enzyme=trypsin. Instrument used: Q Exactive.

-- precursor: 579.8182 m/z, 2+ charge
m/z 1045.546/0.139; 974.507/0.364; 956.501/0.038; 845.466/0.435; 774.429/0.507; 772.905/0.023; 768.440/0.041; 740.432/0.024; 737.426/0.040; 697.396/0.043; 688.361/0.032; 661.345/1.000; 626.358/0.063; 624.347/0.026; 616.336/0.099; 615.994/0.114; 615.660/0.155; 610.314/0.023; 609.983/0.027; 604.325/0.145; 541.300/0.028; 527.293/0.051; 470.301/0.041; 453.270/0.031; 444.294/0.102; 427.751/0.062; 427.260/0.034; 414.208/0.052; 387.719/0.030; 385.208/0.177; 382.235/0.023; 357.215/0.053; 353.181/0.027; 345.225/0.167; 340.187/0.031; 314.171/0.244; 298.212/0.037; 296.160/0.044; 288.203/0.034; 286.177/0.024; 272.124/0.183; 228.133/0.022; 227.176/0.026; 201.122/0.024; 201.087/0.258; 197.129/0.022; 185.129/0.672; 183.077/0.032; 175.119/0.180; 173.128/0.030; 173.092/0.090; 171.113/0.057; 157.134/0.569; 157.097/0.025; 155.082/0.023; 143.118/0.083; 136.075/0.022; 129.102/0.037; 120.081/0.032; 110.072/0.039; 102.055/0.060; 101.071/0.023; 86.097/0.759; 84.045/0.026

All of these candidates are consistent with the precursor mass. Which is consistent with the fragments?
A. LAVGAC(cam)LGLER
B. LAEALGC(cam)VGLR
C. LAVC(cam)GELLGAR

B = LAEALGC(cam)VGLR. Ion matches (b and y): 4 for A, 14 for B and 4 for C.

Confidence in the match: high
Identified fragments:
* 661.345 = y6
* 86.097 = Imm-L/I
* 185.129 = b2
* 157.134 = a2
* 774.429 = y7
* 845.466 = y8
* 974.507 = y9
* 201.087 = internal AE
* 314.171 = b3
* 272.124 = internal AEA
* 175.119 = y1
* 385.208 = b4
* 345.225 = y3
* 604.325 = y5
* 1045.546 = y10
* 444.294 = y4
* 173.092 = internal AE-CO
* 143.118 = internal LG-CO
* 102.055 = Imm-E
* 171.113 = internal LG
* 357.215 = a4
* 296.160 = b3-H2O
* 956.501 = y9-H2O
* 129.102 = internal VG-CO
* 288.203 = y2
* 183.077 = internal AE-H2O
* 387.719 = y7++
* 84.045 = Imm-E-H2O
* 157.097 = internal VG
* 286.177 = a3